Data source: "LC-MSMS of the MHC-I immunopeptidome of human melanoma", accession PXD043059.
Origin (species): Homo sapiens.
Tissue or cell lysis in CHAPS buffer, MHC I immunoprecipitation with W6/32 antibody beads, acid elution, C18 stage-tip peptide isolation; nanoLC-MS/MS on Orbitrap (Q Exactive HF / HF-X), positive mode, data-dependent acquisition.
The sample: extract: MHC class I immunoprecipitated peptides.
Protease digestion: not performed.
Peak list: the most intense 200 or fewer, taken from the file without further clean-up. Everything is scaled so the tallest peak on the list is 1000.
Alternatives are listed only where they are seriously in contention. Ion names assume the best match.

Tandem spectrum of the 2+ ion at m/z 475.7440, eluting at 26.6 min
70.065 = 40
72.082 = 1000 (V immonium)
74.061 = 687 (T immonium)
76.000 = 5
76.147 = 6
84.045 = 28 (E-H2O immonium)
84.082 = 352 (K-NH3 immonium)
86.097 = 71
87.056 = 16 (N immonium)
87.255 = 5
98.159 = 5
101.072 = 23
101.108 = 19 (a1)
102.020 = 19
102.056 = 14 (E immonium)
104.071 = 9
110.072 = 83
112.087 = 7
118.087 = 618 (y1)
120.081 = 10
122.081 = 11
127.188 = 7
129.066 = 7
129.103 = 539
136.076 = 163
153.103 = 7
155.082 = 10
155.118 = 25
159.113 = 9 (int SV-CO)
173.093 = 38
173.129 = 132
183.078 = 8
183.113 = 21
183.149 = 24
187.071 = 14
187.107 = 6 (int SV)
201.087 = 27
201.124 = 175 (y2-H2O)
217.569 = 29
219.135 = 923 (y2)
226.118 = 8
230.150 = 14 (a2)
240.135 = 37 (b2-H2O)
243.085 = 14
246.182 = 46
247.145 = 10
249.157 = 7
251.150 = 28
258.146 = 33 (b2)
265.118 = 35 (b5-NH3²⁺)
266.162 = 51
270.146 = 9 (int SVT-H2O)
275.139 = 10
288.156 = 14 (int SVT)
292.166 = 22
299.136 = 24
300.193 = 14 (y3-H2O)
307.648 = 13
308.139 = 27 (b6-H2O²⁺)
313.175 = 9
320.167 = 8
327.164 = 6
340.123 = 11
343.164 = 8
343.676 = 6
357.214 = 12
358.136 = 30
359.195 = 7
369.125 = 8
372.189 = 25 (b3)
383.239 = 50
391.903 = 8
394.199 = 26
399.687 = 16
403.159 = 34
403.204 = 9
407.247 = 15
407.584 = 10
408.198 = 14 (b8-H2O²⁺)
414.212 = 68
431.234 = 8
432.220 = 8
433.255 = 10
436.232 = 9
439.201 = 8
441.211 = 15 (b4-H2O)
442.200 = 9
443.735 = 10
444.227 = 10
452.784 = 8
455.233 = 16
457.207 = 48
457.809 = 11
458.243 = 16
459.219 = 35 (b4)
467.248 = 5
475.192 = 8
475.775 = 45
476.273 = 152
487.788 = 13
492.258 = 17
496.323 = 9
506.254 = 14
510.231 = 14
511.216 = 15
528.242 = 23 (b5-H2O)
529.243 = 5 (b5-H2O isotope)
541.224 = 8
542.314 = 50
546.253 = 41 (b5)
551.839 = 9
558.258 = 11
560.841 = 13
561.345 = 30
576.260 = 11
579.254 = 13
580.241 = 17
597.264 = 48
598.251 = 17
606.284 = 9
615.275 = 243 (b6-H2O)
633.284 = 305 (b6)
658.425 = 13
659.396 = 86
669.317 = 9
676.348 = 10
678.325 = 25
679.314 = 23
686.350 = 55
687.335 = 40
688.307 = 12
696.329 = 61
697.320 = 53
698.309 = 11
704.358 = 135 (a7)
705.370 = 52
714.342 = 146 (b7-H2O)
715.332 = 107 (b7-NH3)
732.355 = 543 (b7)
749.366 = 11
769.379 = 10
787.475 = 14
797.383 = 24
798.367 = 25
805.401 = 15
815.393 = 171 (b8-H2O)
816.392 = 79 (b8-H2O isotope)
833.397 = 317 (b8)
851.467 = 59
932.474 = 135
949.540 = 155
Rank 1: KENSSSVTV, probability 99%
Modified residues: none
Formula: C38H67N11O17
Share of listed intensity explained: 64%
Bond coverage: 7 of 8
Protein match: UBAP1-MVB12-associated (UMA)-domain containing protein 1 (UMAD1, C9J7I0)
Location: 55-63
Species: Homo sapiens
Measured neutral mass: 949.473 Da